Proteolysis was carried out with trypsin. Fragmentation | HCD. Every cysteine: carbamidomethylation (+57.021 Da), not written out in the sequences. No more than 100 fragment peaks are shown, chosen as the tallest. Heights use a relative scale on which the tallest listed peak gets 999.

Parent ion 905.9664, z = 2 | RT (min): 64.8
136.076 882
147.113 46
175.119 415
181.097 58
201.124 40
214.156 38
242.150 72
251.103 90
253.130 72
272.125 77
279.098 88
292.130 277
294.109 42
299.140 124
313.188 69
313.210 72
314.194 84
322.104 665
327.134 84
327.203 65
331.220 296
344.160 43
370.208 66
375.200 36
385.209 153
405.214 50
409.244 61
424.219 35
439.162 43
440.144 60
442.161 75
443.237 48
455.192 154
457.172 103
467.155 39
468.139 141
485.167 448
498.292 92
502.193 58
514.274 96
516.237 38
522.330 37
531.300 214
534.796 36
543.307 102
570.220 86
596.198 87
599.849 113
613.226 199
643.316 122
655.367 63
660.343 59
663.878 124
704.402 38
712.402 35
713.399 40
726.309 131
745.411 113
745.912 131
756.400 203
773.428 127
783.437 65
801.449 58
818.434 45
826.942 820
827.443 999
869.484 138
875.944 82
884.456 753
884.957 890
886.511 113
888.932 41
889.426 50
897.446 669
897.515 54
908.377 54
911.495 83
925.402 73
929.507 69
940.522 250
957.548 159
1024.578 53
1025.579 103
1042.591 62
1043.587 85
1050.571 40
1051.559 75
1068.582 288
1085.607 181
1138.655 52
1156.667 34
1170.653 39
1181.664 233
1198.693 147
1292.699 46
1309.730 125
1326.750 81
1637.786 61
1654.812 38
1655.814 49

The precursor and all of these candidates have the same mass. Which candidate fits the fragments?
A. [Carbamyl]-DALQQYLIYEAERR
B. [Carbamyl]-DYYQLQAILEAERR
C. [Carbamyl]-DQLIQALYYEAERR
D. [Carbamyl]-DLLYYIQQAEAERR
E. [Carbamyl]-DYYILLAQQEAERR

Choose B, [Carbamyl]-DYYQLQAILEAERR. A count of matched b and y ions gives 5 for A, 20 for B, 5 for C, 7 for D and 10 for E.

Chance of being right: 0.90
Peaks accounted for: y1 175.12, y2 331.22, y4 531.30, y5 660.34, y6 773.43, y7 886.51, y8 957.55, y9 1085.61, y9^2+ 543.31, y10 1198.69, y10^2+ 599.85, y11 1326.75, y11^2+ 663.88, y12^2+ 745.41, y13^2+ 826.94, b2 322.10, b3 485.17, b4 613.23, b5 726.31, b7 925.40, y2-18 313.21, y2-17 314.19, y3-17 443.24, y4-17 514.27, y5-17 643.32, y6-17 756.40, y7-17 869.48, y8-17 940.52, y9-17 1068.58, y9-17^2+ 534.80, y10-17 1181.66, y11-17 1309.73, y11-17^2+ 655.37, y13-17^2+ 818.43, b3-18 467.16, b4-17 596.20, b7-17 908.38, a2 294.11, a3 457.17, prec-17^2+ 897.45, QL-28 internal 214.16, QL internal 242.15, YQ internal 292.13, YY-28 internal 299.14, LQA internal 313.19, YY internal 327.13, QLQ internal 370.21, YQL internal 405.21, YYQ internal 455.19, imm(Y) 136.08, y12^2+ isotope 745.91, y13^2+ isotope 827.44